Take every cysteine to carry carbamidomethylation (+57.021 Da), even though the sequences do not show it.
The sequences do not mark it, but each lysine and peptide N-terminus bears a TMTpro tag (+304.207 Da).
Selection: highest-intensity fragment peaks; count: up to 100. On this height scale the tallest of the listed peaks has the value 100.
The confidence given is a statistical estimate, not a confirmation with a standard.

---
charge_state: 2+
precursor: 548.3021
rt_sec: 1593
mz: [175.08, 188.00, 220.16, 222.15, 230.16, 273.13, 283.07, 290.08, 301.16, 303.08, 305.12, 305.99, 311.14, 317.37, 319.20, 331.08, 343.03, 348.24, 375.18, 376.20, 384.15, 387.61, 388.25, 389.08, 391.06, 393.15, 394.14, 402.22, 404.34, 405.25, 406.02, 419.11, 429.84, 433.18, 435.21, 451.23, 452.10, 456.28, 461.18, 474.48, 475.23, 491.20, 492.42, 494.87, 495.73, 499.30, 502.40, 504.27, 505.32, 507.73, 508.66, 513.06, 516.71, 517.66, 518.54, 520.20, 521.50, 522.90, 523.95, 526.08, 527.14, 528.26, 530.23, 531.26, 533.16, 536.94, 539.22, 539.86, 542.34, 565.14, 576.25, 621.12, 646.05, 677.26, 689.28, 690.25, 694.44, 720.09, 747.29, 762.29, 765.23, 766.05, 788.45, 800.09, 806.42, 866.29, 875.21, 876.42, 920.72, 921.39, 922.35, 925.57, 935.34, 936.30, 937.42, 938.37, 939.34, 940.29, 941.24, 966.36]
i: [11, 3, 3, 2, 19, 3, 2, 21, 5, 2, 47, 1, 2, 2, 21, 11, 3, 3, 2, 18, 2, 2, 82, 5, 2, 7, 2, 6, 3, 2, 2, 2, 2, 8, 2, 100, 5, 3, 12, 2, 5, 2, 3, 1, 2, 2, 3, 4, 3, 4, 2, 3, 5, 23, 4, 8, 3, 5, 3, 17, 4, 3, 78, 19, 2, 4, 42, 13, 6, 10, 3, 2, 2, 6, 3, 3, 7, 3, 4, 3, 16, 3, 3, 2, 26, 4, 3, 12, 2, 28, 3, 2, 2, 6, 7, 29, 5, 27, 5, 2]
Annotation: y1 at 175.08; y2-NH3 at 273.13; y2 at 290.08; a1 at 348.24; b1 at 376.20; y3 at 419.11; b2 at 475.23; y4 at 520.20; p-H2O^2+ at 539.22; b3 at 576.25; b5-H2O at 788.45; b5 at 806.42; b6 at 921.39; b6 iso1 at 922.35
Assignment: AVTTEDR (prob. 0.95)
Monoisotopic mass: 1094.5892 Da | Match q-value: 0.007 | Protein's organism: Homo sapiens | Neutral mass: 1094.590 Da | Stretches of unproven order: none

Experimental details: Species of origin: Homo sapiens. The study asks how extracellular matrix remodelling in heart failure changes the RNA-binding protein hnRNPC, its localisation to the sarcomeric Z-disk, and alternative splicing. The proteomics part uses hnRNPC immunoprecipitation and TMT-labelled quantitative proteomics. The protease used was trypsin. Run on Orbitrap Fusion Lumos, fragmented with CID. Fragment masses are of low resolution, good to about 0.5 m/z.